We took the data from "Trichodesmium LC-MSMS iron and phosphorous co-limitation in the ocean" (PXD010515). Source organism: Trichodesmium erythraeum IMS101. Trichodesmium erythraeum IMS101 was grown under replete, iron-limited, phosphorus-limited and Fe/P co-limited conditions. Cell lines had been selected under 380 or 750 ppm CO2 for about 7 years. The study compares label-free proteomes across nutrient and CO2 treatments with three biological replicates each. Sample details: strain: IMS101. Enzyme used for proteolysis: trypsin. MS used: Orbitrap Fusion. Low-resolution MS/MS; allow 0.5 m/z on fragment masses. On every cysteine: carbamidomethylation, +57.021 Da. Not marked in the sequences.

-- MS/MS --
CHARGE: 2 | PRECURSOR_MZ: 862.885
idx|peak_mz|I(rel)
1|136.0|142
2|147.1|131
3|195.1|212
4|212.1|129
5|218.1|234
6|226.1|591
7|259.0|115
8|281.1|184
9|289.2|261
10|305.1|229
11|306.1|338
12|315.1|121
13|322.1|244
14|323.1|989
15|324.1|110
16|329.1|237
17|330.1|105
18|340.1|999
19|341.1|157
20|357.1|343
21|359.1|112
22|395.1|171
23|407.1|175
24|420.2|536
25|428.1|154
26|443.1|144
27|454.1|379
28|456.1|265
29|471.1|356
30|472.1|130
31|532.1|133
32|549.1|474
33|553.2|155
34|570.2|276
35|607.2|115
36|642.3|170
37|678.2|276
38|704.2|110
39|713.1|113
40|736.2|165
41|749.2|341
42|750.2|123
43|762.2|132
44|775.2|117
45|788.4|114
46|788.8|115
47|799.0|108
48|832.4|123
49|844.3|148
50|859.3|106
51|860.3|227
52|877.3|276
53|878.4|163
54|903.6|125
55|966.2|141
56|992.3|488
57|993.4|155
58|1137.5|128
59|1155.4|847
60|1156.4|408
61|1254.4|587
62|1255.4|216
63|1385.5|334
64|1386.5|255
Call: NPQMVYDQAEEMAAK (near certain)
Modified residues: none; Elemental formula: C72H113N19O26S2; Calculated monoisotopic mass: 1723.7546 Da; Intensity explained: 68%; Cleavages seen: 13 of 14; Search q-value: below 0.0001; Protein: SSU ribosomal protein S1P (Tery_4663, Q10VU3); Taxon: Trichodesmium erythraeum; Neutral mass: 1723.755 Da
Fragment matches: 136.0: Y immonium; 147.1: y1; 195.1: b2-NH3; 212.1: b2; 218.1: y2; 289.2: y3; 322.1: b3-H2O; 323.1: b3-NH3; 340.1: b3; 420.2: y4; 443.1: a4; 454.1: b4-NH3; 471.1: b4; 472.1: b4 13C; 532.1: y5-NH3; 549.1: y5; 553.2: b5-NH3; 570.2: b5; 678.2: y6; 749.2: y7; 750.2: y7 13C; 859.3: y8-H2O; 860.3: y8-NH3; 877.3: y8; 878.4: y8 13C; 992.3: y9; 993.4: y9 13C; 1137.5: y10-H2O; 1155.4: y10; 1156.4: y10 13C; 1254.4: y11; 1255.4: y11 13C; 1385.5: y12; 1386.5: y12 13C